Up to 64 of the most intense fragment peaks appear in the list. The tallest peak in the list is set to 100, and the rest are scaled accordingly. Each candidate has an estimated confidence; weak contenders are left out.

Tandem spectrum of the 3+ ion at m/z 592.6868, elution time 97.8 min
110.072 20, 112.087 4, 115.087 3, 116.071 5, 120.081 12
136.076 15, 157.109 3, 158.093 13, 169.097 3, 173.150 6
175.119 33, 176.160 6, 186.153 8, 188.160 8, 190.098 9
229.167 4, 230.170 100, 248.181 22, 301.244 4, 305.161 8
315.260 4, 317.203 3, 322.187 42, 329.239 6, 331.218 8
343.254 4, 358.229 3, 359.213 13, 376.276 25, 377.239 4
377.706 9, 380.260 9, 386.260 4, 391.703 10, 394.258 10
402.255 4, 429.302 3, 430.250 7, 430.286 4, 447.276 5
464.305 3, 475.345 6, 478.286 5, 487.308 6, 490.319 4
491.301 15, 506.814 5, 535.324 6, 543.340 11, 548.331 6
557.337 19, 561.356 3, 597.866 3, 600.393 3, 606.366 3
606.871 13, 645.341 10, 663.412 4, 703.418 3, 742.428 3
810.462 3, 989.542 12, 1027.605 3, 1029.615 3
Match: [+229.1629]-EAK[+229.1629]PAGTVIEFR, 0.99
Chemical formula: C75[13C]8H136N18[15N]2O22
Theoretical neutral mass: 1775.0347 Da
Mass error: +2.2 ppm
Backbone bonds with an ion: 9 of 11
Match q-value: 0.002
Protein match: Acetyl-CoA carboxylase (EHUX00137_LOCUS42096, A0A7S3X210)
Measured neutral mass: 1775.039 Da
Order not shown by the fragments: P4-G6
Fragment ions: 112.087 -> immonium R-NH3 | 120.081 -> immonium F | 157.109 -> y1-H2O | 158.093 -> y1-NH3 | 175.119 -> y1 | 230.170 -> cleaved tag | 305.161 -> y2-NH3 | 322.187 -> y2 | 331.218 -> a1 | 359.213 -> b1 | 394.258 -> b3++ | 402.255 -> a2 | 430.250 -> b2 | 506.814 -> b6++ | 548.331 -> b7-H2O++ | 557.337 -> b7++ | 597.866 -> b8-H2O++ | 606.871 -> b8++ | 663.412 -> b9++ | 989.542 -> y9

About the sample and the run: Sample organism: Emiliania huxleyi. Digestion protease: trypsin. Mass spectrometer Q Exactive HF, fragmentation HCD.